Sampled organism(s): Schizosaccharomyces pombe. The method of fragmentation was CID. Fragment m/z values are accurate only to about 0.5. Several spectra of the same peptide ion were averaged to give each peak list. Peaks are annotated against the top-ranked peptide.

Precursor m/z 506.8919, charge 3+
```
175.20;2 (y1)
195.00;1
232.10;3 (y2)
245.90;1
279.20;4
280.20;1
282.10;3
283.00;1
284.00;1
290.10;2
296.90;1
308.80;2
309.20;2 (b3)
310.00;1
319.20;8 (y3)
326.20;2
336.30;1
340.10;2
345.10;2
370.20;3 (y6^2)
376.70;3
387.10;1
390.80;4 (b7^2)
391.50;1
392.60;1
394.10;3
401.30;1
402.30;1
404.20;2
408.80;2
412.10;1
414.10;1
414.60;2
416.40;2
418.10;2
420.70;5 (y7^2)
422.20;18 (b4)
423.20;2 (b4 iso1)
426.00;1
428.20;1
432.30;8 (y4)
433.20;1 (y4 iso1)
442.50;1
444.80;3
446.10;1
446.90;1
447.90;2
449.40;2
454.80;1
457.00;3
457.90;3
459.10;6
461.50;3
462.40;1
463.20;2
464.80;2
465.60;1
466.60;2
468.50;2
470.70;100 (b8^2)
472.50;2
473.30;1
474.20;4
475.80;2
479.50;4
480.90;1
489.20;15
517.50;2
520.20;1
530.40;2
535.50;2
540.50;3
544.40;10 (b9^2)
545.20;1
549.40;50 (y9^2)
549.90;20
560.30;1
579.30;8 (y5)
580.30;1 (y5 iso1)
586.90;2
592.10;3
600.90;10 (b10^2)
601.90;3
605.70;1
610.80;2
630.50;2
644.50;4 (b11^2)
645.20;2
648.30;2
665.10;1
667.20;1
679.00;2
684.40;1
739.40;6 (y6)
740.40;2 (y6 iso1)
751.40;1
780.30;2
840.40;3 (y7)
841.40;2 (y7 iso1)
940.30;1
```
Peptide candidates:
1. GHNIPC(cam)TC(cam)M(ox)ISGR: near certain, 99%
Modifications: carbamidomethylation on C6, carbamidomethylation on C8 and oxidation on M9; Chemical formula: C59H99N21O20S3; Matched intensity: 58%; Bond coverage: 9 of 12; Protein match: Multifunctional protein ura1 (ura1, Q09794); Residues: 361-373; Organism: Schizosaccharomyces pombe